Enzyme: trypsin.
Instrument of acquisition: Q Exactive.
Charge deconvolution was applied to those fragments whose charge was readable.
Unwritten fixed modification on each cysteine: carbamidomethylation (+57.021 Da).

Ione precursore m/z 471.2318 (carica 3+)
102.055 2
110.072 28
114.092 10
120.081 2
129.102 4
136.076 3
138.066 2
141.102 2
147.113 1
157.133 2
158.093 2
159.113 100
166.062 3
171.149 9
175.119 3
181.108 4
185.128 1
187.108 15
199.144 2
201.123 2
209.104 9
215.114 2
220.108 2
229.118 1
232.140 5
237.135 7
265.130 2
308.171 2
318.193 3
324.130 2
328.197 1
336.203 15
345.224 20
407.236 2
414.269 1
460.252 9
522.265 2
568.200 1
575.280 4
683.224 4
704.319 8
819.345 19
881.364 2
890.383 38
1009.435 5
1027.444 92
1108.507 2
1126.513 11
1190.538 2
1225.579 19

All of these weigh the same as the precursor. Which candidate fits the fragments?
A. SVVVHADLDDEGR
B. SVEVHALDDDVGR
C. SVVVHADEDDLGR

Result: C, SVVVHADEDDLGR. Matched b and y ions: 9 for A, 4 for B and 12 for C.

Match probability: 99%
Assigned peaks: imm E (102.06); imm H (110.07); y1-NH3 (158.09); a2 (159.11); internal VV-CO (171.15); y1 (175.12); internal HA-CO (181.11); b2 (187.11); internal VV (199.14); internal DL-CO (201.12); internal HA (209.10); y2-NH3 (215.11); internal DL (229.12); y2 (232.14); internal VH (237.14); internal VHA (308.17); internal HAD (324.13); y3-NH3 (328.20); internal VVH (336.20); y3 (345.22); y4 (460.25); y5 (575.28); y6 (704.32); y7 (819.35); y8 (890.38); y9-H2O (1009.44); y9 (1027.44); y10-H2O (1108.51); y10 (1126.51); y11 (1225.58)